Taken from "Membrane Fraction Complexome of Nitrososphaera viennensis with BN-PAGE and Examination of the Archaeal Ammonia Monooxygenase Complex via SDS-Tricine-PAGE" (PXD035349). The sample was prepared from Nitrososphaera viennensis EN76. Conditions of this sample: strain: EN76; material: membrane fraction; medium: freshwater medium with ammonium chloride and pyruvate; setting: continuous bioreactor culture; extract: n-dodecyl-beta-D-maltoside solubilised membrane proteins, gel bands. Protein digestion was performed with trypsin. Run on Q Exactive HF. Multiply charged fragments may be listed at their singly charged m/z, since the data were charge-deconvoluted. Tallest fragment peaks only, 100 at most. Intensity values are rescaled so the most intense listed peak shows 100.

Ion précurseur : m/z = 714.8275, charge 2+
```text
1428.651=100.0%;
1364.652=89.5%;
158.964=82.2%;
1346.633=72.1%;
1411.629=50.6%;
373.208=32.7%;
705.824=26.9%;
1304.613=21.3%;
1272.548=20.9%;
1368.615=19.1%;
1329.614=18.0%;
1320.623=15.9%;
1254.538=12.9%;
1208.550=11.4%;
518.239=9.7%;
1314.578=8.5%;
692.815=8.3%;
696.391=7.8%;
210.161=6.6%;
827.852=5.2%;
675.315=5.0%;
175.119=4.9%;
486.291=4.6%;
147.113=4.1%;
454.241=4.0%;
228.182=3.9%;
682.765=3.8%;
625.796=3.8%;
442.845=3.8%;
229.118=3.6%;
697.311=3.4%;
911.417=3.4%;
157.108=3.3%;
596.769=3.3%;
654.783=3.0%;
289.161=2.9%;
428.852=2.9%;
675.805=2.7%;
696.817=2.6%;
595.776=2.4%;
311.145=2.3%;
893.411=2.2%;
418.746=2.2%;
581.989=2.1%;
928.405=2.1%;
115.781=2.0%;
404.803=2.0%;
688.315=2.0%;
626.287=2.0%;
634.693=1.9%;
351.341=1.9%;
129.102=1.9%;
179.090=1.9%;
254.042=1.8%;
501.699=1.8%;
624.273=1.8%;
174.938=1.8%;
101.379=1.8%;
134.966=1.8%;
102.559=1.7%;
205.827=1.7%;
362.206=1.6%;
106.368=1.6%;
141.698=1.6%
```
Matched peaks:
y1 +R: 175.119
y2 +N: 289.161
y8: 911.417
y11 +VM[+15.9949]D: 1272.548
b4: 518.239
b11: 1254.538
y1-H2O: 157.108
y8-H2O: 893.411
y11-CH4SO: 1208.550
b4-CH4SO: 454.241
a2: 228.182
p-H2O 2+: 705.824
p: 1428.651
Peptide matches:
  RVM[+15.9949]DELAGTENR + a sodium ion in place of a proton (+21.982 Da) (site open) (doubtful, 30%)
Neutral mass: 1427.640 Da